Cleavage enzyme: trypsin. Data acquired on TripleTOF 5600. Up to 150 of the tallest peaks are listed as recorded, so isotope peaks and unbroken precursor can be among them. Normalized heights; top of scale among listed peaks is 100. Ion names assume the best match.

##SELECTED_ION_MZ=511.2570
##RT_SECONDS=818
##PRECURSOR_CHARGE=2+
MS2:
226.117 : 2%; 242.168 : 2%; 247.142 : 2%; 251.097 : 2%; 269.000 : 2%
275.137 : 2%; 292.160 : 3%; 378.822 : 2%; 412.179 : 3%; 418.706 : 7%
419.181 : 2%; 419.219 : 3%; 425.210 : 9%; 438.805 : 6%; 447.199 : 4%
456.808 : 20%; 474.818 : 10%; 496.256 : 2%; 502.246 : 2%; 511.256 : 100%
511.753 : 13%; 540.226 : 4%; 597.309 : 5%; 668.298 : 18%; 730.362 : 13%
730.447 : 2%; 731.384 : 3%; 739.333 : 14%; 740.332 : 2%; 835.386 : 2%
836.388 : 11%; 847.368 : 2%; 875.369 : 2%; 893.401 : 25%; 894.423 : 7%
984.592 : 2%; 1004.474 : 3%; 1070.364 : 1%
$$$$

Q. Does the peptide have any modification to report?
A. No, nothing to report.

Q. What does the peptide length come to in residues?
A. The peptide is 10 residues long.

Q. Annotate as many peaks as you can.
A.
y3 +YSR	425.210
y6 +GAD	668.298
y7 +A	739.333
y8 +P	836.388
y8++	418.706
y9 +G	893.401
b7	597.309
p-H2O++	502.246
p++	511.256
int. GPA	226.117
int. PAGAD	412.179
y7 isotope	740.332

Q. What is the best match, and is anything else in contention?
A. KGPAGADYSR
Certainty: 99%
Not ruled out: none found

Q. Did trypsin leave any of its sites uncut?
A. 1, located after K1.

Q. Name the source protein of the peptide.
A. Keratin 18a, tandem duplicate 2 (LOC110532754, A0A8C7M141), residues 118 to 127 (shared; other genes: 1).